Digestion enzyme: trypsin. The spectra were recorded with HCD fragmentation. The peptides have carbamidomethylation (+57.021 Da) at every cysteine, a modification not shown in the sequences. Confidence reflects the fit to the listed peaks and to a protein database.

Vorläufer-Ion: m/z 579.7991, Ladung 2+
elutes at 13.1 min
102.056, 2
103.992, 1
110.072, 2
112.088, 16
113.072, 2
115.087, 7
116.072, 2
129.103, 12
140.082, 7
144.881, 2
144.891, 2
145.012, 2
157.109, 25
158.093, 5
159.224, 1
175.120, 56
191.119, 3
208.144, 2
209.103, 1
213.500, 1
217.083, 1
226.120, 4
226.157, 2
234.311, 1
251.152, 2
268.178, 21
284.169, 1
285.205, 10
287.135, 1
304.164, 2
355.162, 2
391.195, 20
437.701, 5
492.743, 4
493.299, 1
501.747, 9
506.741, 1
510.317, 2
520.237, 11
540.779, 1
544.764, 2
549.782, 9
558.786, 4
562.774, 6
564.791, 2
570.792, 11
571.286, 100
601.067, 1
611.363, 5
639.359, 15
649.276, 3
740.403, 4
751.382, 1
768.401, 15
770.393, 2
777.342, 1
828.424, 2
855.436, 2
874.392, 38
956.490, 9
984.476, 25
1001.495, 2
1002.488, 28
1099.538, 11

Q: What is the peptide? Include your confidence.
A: RKPQEESER - 0.99

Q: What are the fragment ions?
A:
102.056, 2 [imm. E]
103.992, 1 [?]
110.072, 2 [?]
112.088, 16 [imm. R-NH3]
113.072, 2 [?]
115.087, 7 [?]
116.072, 2 [?]
129.103, 12 [?]
140.082, 7 [?]
144.881, 2 [?]
144.891, 2 [?]
145.012, 2 [?]
157.109, 25 [y1-H2O]
158.093, 5 [y1-NH3]
159.224, 1 [?]
175.120, 56 [y1]
191.119, 3 [?]
208.144, 2 [?]
209.103, 1 [?]
213.500, 1 [?]
217.083, 1 [internal-ES]
226.120, 4 [internal-PQ]
226.157, 2 [internal-KP]
234.311, 1 [?]
251.152, 2 [?]
268.178, 21 [b2-NH3]
284.169, 1 [?]
285.205, 10 [b2]
287.135, 1 [y2-NH3]
304.164, 2 [y2]
355.162, 2 [internal-PQE]
391.195, 20 [y3]
437.701, 5 [y7^2]
492.743, 4 [b8^2]
493.299, 1 [?]
501.747, 9 [y8^2]
506.741, 1 [?]
510.317, 2 [b4]
520.237, 11 [y4]
540.779, 1 [?]
544.764, 2 [?]
549.782, 9 [?]
558.786, 4 [?]
562.774, 6 [?]
564.791, 2 [?]
570.792, 11 [p-H2O^2]
571.286, 100 [p-NH3^2]
601.067, 1 [?]
611.363, 5 [a5]
639.359, 15 [b5]
649.276, 3 [y5]
740.403, 4 [a6]
751.382, 1 [b6-NH3]
768.401, 15 [b6]
770.393, 2 [?]
777.342, 1 [y6]
828.424, 2 [?]
855.436, 2 [b7]
874.392, 38 [y7]
956.490, 9 [a8]
984.476, 25 [b8]
1001.495, 2 [?]
1002.488, 28 [y8]
1099.538, 11 [?]

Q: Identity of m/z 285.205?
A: m/z 285.205 is identified as b2, representing the first 2 residues (RK), charge 1+.